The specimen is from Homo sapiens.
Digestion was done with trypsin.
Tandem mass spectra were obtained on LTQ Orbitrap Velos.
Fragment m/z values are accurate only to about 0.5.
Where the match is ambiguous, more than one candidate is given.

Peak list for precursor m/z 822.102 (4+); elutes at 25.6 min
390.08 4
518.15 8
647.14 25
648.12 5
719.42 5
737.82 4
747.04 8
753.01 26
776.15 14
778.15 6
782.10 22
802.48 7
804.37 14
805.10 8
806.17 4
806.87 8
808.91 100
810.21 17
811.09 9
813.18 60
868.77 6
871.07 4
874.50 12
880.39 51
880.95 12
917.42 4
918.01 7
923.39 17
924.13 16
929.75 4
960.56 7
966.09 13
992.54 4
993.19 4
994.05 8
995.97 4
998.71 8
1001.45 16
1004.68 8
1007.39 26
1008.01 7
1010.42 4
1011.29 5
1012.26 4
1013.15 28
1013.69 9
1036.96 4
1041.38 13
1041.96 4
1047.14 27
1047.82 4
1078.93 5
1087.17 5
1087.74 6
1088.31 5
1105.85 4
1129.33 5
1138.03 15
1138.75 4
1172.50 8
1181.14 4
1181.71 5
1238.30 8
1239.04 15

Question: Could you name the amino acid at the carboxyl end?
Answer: K (lysine).

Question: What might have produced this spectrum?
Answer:
1. TFYSCTTEGRQDGHLWCSTTSNYEQDQK | very strong

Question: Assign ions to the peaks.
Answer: 880.39 b23+++ | 1013.15 y26+++ | 1047.14 b27+++ | 647.14 y5 | 810.21 y6 | 923.39 b24+++ | 924.13 y7 | 1138.03 b20++ | 804.37 b7 | 776.15 a7 | 966.09 b25+++ | 811.09 y6 iso1 | 1004.68 b26+++ | 1238.30 b22++ | 518.15 y4 | 648.12 y5 iso1 | 1011.29 y8 | 1012.26 y8 iso1 | 1036.96 b18++ | 390.08 y3

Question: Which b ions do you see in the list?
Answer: b7, b18, b20, b22, b23, b24, b25, b26 and b27.

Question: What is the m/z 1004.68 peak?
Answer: Peak at m/z 1004.68, assigned b26+++: the first 26 residues (TFYSCTTEGRQDGHLWCSTTSNYEQD), charge 3+.